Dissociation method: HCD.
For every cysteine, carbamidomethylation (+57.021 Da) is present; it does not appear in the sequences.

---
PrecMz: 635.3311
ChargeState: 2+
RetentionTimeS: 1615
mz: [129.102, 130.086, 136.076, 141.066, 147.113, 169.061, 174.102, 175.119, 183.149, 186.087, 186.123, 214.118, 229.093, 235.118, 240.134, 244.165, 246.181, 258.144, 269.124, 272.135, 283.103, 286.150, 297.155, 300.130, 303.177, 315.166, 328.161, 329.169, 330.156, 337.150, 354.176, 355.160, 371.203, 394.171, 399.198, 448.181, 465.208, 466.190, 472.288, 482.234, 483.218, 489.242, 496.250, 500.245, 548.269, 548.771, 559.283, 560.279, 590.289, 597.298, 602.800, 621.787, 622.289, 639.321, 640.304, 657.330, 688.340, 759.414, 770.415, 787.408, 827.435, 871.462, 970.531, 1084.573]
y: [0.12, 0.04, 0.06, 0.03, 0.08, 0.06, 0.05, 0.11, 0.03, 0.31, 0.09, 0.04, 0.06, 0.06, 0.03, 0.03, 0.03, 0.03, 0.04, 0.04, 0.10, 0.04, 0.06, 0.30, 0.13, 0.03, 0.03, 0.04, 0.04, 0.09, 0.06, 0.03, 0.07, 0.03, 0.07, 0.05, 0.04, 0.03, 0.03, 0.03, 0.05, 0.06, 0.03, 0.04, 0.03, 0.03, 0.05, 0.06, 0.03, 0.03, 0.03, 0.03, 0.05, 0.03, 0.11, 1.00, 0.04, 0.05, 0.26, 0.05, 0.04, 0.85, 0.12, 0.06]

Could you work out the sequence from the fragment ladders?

Neutral mass 1268.648 Da (precursor m/z 635.3311, 2+).

The y series goes from the C-terminus, and its starting value is water plus a proton (19.018):
y1 175.119: +156.101 = R
y2 303.177: +128.058 = Q
y(n) 489.242: +186.065 = a gap that may be W, or A + D, or E + G (this step gives no order)
y(n) 560.279: +71.037 = A
y(n) 657.330: +97.051 = P
y(n) 770.415: +113.085 = L/I
y(n) 871.462: +101.047 = T
y(n) 970.531: +99.069 = V
y(n) 1084.573: +114.042 = N
Final y -> MH+: 185.08 = a gap that may be A + N, or G + Q (this step gives no order)

Reading from the N-terminal end, the b series starts at a proton (1.007):
b2 186.087: +185.080 = a gap that may be A + N, or G + Q (this step gives no order)
b3 300.130: +114.043 = N
b4 399.198: +99.068 = V
b5 500.245: +101.047 = T

These steps get as far as [gap 185.080]NVTLPA[gap 186.065]QR, leaving the gaps open. L = Leu or Ile.

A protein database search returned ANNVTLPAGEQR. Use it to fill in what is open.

185.080 Da is AN, whose residues add up to 185.080.
186.065 Da is GE, whose residues add up to 186.064.
Calculated mass 1268.647 Da; observed 1268.648 Da.

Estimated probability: 99%
Assignments:
mz,ion
175.119,y1
303.177,y2
489.242,y4
560.279,y5
657.330,y6
329.169,y6++
770.415,y7
871.462,y8
970.531,y9
1084.573,y10
186.087,b2
300.130,b3
399.198,b4
500.245,b5
286.150,y2-NH3
639.321,y6-H2O
640.304,y6-NH3
169.061,b2-NH3
283.103,b3-NH3
482.234,b5-H2O
483.218,b5-NH3
272.135,a3
371.203,a4
186.123,internal NV-CO
214.118,internal NV
229.093,internal NN
297.155,internal NVT-H2O
315.166,internal NVT
328.161,internal NNV
355.160,internal PAGE